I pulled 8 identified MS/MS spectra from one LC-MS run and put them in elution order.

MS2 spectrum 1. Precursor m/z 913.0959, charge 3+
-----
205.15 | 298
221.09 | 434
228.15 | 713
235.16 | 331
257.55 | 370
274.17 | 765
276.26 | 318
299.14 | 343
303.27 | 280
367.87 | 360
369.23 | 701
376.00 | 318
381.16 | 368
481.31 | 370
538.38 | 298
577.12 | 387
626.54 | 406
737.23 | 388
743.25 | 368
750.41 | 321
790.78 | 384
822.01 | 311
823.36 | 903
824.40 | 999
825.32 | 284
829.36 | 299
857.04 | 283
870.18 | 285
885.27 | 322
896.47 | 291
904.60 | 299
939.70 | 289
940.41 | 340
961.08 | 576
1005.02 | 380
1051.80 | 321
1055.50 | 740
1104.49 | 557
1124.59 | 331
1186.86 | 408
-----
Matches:
1) FGYYVTESSEHNAEYHPYFIKR (90%)
Modifications: none | Error: +1.8 ppm | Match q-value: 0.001
Peak labels: b2 205.15, y2 303.27, b13²⁺ 743.25, y19³⁺ 790.78, y6 823.36, y15²⁺ 939.70, y18²⁺ 1104.49

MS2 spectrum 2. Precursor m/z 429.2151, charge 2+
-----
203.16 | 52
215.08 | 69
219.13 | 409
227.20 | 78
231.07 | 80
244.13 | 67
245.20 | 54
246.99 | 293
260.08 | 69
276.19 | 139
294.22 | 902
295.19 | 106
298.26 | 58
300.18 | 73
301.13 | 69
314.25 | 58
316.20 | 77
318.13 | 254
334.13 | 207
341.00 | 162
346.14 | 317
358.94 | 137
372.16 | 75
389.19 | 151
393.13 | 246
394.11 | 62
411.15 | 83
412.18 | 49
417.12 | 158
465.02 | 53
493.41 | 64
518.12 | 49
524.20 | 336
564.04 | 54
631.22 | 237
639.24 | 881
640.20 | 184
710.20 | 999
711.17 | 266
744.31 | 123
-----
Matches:
1) FADMVFK (99%)
Modifications: none | Error: +0.4 ppm | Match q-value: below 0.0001
Peak labels: b2 219.13, y2-H2O 276.19, y2 294.22, b3-H2O 316.20, b3 334.13, y3 393.13, y3 iso1 394.11, b4 465.02, y4 524.20, b5 564.04, y5 639.24, y5 iso1 640.20, y6 710.20

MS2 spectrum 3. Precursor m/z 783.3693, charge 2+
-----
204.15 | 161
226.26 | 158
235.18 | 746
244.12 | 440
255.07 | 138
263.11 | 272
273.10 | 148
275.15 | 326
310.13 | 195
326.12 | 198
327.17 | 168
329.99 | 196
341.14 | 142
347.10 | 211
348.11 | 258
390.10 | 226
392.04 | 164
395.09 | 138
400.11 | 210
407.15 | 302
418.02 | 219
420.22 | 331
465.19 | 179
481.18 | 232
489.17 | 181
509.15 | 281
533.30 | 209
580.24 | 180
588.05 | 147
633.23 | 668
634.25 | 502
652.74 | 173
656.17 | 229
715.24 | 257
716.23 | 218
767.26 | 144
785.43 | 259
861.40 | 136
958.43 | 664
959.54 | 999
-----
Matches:
1) AGGC[+57.0215]YVPIDPEYPK (90%)
Modifications: carbamidomethylation on C4 | Error: +0.6 ppm | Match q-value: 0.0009
Peak labels: y2 244.12, y3 407.15, a5 481.18, b5 509.15, a6 580.24, y5 633.23, y7 861.40, y8 958.43

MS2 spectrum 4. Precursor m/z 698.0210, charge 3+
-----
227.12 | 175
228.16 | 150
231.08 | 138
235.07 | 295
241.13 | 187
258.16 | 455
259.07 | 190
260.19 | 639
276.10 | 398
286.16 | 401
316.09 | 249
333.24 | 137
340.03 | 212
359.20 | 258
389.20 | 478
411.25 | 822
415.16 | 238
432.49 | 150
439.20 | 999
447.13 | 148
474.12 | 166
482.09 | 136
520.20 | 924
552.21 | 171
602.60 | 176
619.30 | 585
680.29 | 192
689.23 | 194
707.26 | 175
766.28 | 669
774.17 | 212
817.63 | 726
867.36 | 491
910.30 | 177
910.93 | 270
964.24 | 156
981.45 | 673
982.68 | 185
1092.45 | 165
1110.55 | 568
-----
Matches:
1) AGGSWSVRPESGTIFLNGEK (90%)
Modifications: none | Error: +1.3 ppm | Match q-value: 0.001
Peak labels: y2 276.10, y3-NH3 316.09, y3 333.24, y4 447.13, y6 707.26, y14²⁺ 774.17, y15²⁺ 817.63, y16²⁺ 910.93

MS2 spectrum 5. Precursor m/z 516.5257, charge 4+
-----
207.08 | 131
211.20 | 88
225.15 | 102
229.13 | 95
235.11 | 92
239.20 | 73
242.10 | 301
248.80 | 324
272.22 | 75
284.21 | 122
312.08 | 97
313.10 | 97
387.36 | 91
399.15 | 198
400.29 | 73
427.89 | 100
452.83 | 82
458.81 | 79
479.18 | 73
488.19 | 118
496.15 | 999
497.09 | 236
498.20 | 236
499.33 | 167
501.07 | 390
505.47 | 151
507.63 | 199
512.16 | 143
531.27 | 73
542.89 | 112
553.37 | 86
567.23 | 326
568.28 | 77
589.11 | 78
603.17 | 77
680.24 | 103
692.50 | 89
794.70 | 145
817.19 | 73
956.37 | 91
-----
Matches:
1) LQAYGSIDHVLWIAPSHR (99%)
Modifications: none | Error: -0.6 ppm | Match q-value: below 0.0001
Peak labels: b2 242.10, y4²⁺ 248.80, y5²⁺ 284.21, y2 312.08, b3 313.10, y3 399.15, y3 iso1 400.29, y4-NH3 479.18, y4 496.15, y4 iso1 497.09, precursor-H2O⁴⁺ 512.16, b10²⁺ 542.89, y5 567.23, y5 iso1 568.28, b6-NH3 603.17, y6 680.24, b12²⁺ 692.50, y14²⁺ 794.70

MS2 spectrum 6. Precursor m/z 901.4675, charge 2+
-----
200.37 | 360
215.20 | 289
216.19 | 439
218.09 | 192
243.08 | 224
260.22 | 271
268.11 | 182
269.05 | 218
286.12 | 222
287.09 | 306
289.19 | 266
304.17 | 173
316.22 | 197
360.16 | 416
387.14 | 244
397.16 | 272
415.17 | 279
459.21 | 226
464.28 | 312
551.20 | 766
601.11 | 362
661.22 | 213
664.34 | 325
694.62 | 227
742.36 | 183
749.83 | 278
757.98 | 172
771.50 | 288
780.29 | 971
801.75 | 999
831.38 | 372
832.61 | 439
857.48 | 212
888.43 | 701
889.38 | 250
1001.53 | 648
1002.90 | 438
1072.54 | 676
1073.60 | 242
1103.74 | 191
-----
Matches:
1) AQSQWEALSHISGFIK (99%)
Modifications: none | Error: +2.5 ppm | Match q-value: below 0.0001
Peak labels: y2-NH3 243.08, y2 260.22, b3-H2O 269.05, b3 287.09, a4 387.14, b4-H2O 397.16, b4 415.17, y4 464.28, y5 551.20, b5 or y11²⁺ 601.11, y6 664.34, y12²⁺ 694.62, y14²⁺ 801.75, y8 888.43, y8 iso1 889.38, y9 1001.53, y10 1072.54, y10 iso1 1073.60

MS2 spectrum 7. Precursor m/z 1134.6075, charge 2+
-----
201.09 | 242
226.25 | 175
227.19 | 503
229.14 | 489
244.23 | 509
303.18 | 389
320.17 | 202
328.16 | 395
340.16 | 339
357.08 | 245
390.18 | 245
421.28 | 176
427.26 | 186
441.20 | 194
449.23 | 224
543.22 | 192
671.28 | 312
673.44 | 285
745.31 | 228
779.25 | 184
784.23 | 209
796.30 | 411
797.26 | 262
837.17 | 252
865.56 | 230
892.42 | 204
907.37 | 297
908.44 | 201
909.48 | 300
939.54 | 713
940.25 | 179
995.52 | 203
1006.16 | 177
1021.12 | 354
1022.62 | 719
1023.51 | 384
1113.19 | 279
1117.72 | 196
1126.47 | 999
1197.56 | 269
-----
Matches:
1) YREFAELIPIENAVTYLAR (90%)
Modifications: none | Error: +2.4 ppm | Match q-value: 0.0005
Peak labels: b2-NH3 303.18, b2 320.17, a3 421.28, b3 449.23, b6-NH3 779.25, b6 796.30, b6 iso1 797.26, y15²⁺ 837.17, b7-NH3 892.42, y8 907.37, y8 iso1 908.44, b7 909.48, b8 1022.62, b8 iso1 1023.51, precursor-NH3²⁺ 1126.47

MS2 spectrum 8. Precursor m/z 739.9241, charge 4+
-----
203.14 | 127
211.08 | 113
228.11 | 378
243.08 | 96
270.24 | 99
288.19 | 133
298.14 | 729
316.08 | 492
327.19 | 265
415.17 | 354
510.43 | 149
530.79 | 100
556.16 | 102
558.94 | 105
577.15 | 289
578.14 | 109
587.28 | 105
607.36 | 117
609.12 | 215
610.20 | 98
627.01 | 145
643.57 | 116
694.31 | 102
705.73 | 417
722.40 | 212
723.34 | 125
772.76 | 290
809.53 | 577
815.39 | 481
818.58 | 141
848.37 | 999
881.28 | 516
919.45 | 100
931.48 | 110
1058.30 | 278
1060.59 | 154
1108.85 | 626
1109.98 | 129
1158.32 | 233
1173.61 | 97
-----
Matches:
1) DSIVVQVTGESNKIEALIELLKPYGIK (99%)
Modifications: none | Error: +4.7 ppm | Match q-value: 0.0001
Peak labels: b2 203.14, y2-NH3 243.08, a3 288.19, b3-H2O 298.14, b3 316.08, b4 415.17, y9²⁺ 530.79, y5 577.15, y5 iso1 578.14, y10²⁺ 587.28, y19³⁺ or y6 705.73, y21³⁺ 772.76, y22³⁺ 815.39, y7 818.58, y23³⁺ 848.37, y8 931.48, y19²⁺ 1058.30, y9 1060.59, y20²⁺ 1108.85, y21²⁺ 1158.32, y10 1173.61

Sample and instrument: The sample analysed here came from Bacillus subtilis subsp. subtilis NCIB 3610 = ATCC 6051 = DSM 10. The sample: strain: NCIB 3610; material: pellicle biofilm cells; time: 28 h. The sample was digested using trypsin. Fragmentation by HCD. Fragment masses are of low resolution, good to about 0.5 m/z.